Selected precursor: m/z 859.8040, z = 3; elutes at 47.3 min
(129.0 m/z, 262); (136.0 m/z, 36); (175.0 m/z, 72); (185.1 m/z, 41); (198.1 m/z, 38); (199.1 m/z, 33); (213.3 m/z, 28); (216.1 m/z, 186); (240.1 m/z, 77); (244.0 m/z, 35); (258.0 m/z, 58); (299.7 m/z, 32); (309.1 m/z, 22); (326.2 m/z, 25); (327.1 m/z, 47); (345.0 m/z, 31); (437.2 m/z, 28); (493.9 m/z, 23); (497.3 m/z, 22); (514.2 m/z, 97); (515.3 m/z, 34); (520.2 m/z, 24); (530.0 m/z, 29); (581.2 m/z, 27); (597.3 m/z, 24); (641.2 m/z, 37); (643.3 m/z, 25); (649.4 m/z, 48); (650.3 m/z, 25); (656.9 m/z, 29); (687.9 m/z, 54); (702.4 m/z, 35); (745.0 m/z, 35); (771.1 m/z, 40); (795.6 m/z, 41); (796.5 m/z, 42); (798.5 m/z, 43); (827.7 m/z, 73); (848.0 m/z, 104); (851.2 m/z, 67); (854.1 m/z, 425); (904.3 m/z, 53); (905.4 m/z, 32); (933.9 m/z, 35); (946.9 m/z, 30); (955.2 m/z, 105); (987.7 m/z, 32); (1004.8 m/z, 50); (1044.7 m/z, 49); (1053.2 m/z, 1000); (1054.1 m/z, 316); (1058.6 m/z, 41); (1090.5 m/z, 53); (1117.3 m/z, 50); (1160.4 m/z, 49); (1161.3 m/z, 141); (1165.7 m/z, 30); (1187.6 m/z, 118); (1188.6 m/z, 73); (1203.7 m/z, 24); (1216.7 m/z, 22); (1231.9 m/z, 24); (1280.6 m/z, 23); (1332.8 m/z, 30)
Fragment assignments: 175.0 is y1, 240.1 is b2-18, 258.0 is b2, 327.1 is b3-18, 345.0 is b3, 649.4 is y12^2+, 848.0 is y16^2+, 854.1 is prec-18^3+, 955.2 is y18^2+, 1004.8 is y19^2+, 1053.2 is y20^2+, 1117.3 is y21^2+
Assignment: EQSKPVTIVGLQPEEGSSIPGIRR
Reliability: secure, 99%
Other candidates: -
Modifications: none; Theoretical neutral mass: 2576.3922 Da; Error: -0.8 ppm; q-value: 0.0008; Precursor neutral mass: 2576.390 Da

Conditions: Proteins were proteolysed with trypsin. Setup: Orbitrap Fusion, HCD. Fragment tolerance: 0.5 m/z.